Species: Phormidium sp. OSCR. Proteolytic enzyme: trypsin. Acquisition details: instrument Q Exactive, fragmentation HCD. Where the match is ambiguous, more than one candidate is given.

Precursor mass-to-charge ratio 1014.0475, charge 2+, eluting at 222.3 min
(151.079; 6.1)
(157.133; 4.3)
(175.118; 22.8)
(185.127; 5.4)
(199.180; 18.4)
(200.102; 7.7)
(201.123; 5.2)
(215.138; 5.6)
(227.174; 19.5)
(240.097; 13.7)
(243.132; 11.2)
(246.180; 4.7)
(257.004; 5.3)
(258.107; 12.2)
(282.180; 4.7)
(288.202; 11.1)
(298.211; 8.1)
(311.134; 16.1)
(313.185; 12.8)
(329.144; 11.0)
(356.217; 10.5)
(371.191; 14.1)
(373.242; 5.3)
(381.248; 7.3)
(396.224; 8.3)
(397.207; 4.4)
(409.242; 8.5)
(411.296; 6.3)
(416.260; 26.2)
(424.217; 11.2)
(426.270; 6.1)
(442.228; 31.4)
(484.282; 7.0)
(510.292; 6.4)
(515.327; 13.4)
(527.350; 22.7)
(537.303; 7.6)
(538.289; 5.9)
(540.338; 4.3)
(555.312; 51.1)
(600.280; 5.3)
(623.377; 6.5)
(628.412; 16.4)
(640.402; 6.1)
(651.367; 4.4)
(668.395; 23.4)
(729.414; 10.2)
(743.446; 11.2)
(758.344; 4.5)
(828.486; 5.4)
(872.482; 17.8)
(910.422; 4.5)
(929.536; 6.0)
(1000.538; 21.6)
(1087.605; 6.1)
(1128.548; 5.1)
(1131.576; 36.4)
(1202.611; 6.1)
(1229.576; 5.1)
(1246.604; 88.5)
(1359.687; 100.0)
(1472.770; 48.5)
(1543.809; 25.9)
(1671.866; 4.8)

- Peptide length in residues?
  Residues: 17.

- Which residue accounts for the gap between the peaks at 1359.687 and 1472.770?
  Peak-to-peak difference 113.083; matches leucine or isoleucine (L/I), residue mass 113.084.

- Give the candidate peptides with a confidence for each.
  ILEQAIIDMQEDLVQLR
ID confidence: 0.99

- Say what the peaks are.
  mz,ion
175.118,y1
288.202,y2
416.260,y3
515.327,y4
628.412,y5
872.482,y7
1000.538,y8
1131.576,y9
1246.604,y10
1359.687,y11
1472.770,y12
1543.809,y13
1671.866,y14
227.174,b2
356.217,b3
555.312,b5
668.395,b6
1229.576,y10-NH3
537.303,b5-H2O
538.289,b5-NH3
651.367,b6-NH3
199.180,a2
640.402,a6
157.133,int. AI-CO
185.127,int. AI
200.102,int. QA
215.138,int. LE-CO
240.097,int. EQ-H2O
243.132,int. LE
258.107,int. EQ
298.211,int. AII
311.134,int. EQA-H2O
313.185,int. QAI
329.144,int. EQA
371.191,int. LEQ
426.270,int. QAII
442.228,int. LEQA

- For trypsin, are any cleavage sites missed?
  No missed cleavages.

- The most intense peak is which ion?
  That peak, m/z 1359.687, is y11: the last 11 residues (IDMQEDLVQLR), charge 1+.